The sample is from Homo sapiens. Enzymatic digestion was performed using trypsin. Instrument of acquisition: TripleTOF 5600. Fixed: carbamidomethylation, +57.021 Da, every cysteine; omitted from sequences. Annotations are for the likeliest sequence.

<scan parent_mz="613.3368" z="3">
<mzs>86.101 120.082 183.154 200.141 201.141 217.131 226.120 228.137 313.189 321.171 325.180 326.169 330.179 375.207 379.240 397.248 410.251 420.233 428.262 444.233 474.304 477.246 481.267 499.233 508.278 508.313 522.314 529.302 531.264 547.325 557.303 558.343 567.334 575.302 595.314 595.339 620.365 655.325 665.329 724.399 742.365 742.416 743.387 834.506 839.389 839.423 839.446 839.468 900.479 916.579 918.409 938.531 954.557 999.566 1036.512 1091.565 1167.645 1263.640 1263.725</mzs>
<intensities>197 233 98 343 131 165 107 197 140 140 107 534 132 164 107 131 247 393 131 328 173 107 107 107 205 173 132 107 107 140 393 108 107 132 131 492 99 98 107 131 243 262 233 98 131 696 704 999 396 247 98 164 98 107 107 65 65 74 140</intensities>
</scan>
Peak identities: 508.278: y4 | 595.314: y5 +S | 839.446: y7 +PF | 420.233: y7^2+ | 938.531: y8 +V | 228.137: b2 +NL | 375.207: b3 +F | 900.479: b8 | 999.566: b9 +V | 1036.512: y9-NH3 | 575.302: y10-NH3^2+ | 444.233: b4-H2O | 557.303: b5-H2O | 200.141: a2 | 665.329: int PFSGLY | 120.082: imm(F)
First choice: NLFSLPIDVPFSGLYR (highly likely, 90%)
Chemical formula: C88H132N20O23; Share of listed intensity explained: 34%; Protein match: Cytochrome P450 26A1 (CYP26A1, O43174); Observed mass: 1836.989 Da; Residues the ladder does not order: N1-L2, S4-D8, P10-F11, G13-R16